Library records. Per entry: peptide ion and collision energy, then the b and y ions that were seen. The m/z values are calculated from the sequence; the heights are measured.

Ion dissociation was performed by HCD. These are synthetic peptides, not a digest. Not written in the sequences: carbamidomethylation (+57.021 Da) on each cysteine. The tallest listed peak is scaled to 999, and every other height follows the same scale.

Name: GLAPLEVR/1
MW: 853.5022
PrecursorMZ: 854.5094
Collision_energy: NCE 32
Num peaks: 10
171.113 80 b2
175.119 699 y1
242.150 110 b3
274.187 999 y2
339.203 100 b4
452.287 50 b5
581.329 150 b6
613.367 230 y5
680.398 80 b7
684.404 60 y6

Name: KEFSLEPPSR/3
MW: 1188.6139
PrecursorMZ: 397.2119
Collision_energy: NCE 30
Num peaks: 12
175.119 380 y1
180.106 30 y3^2
228.632 410 y4^2
258.145 70 b2
262.151 40 y2
359.204 519 y3
405.213 40 b3
456.257 999 y4
492.245 160 b4
585.299 40 y5
605.329 230 b5
734.372 60 b6

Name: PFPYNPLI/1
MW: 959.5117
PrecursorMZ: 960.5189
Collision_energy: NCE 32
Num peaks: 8
245.128 909 b2
342.181 330 b3
342.239 999 y3
456.282 470 y4
505.245 480 b4
619.287 569 b5
716.398 849 y6
863.466 330 y7

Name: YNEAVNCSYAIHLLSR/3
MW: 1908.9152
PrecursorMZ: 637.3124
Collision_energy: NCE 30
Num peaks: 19
175.119 428 y1
262.151 214 y2
278.114 892 b2
313.193 250 y5^2
375.235 357 y3
407.156 250 b3
488.319 428 y4
610.316 392 y10^2
625.378 999 y5
667.338 892 y11^2
716.872 535 y12^2
738.462 464 y6
752.390 357 y13^2
809.499 820 y7
873.933 107 y15^2
972.562 392 y8
1059.595 642 y9
1219.625 250 y10
1333.668 107 y11

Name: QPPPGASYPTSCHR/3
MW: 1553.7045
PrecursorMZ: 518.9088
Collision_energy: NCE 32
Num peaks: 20
175.119 140 y1
226.119 70 b2
280.124 20 y4^2
312.178 60 y2
323.171 90 b3
379.174 619 y6^2
460.706 50 y7^2
472.209 90 y3
559.241 340 y4
568.251 40 y10^2
616.777 440 y11^2
635.315 30 b7
660.288 360 y5
665.304 999 y12^2
757.341 959 y6
798.378 20 b8
920.404 70 y7
1007.436 80 y8
1135.495 30 y10
1232.548 20 y11

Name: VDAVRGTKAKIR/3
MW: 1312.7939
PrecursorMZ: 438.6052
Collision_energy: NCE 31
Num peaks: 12
175.119 50 y1
215.103 70 b2
244.171 30 y4^2
286.140 10 b3
288.203 20 y2
416.298 50 y3
465.304 10 y8^2
487.335 70 y4
514.838 50 y9^2
550.357 450 y10^2
607.870 999 y11^2
827.473 10 b8

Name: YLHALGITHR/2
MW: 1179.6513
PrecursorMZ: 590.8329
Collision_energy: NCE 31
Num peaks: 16
175.119 80 y1
277.155 20 b2
312.178 20 y2
413.226 70 y3
414.214 370 b3
452.759 999 y8^2
485.251 140 b4
509.301 90 y9^2
526.310 40 y4
583.331 340 y5
598.335 100 b5
655.356 30 b6
696.415 430 y6
767.452 559 y7
768.440 110 b7
904.511 210 y8

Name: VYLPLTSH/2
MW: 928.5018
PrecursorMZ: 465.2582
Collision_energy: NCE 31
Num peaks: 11
156.077 340 y1
243.109 330 y2
263.139 889 b2
277.650 330 y5^2
334.192 50 y6^2
344.156 380 y3
376.223 20 b3
457.241 150 y4
554.293 999 y5
667.377 310 y6
830.441 50 y7

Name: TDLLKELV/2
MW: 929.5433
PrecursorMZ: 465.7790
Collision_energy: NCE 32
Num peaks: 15
118.086 539 y1
217.082 999 b2
231.170 90 y2
330.166 350 b3
357.742 30 y6^2
360.213 40 y3
415.255 50 y7^2
443.250 110 b4
488.308 529 y4
571.345 60 b5
601.392 400 y5
700.388 440 b6
714.476 250 y6
813.472 170 b7
829.503 110 y7

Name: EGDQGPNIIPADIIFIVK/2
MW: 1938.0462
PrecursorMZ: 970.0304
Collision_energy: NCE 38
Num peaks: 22
147.113 180 y1
187.071 100 b2
246.181 280 y2
302.098 90 b3
359.265 160 y3
430.157 50 b4
487.178 60 b5
506.334 589 y4
508.313 20 y9^2
619.418 220 y5
698.274 50 b7
732.502 130 y6
811.358 100 b8
847.529 60 y7
918.566 40 y8
924.442 110 b9
1015.619 999 y9
1128.703 240 y10
1207.559 20 b12
1241.787 20 y11
1320.643 20 b13
1452.882 40 y13

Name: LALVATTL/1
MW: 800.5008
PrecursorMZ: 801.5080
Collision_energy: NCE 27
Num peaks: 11
132.102 390 y1
185.128 542 b2
298.213 880 b3
334.197 152 y3
397.281 999 b4
405.234 135 y4
468.318 847 b5
504.303 474 y5
569.366 863 b6
617.387 220 y6
670.413 423 b7

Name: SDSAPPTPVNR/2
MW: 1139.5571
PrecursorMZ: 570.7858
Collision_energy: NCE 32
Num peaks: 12
175.119 10 y1
203.066 80 b2
290.098 100 b3
342.195 90 y6^2
361.135 20 b4
390.722 999 y7^2
485.283 90 y4
586.331 30 y5
683.383 220 y6
780.436 500 y7
851.473 20 y8
938.505 20 y9

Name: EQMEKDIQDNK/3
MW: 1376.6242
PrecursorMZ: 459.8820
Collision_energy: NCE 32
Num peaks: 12
147.113 309 y1
258.108 91 b2
261.156 999 y2
376.183 363 y3
430.727 291 y7^2
495.249 164 y8^2
504.241 454 y4
560.769 436 y9^2
617.325 291 y5
732.352 472 y6
860.447 218 y7
989.490 91 y8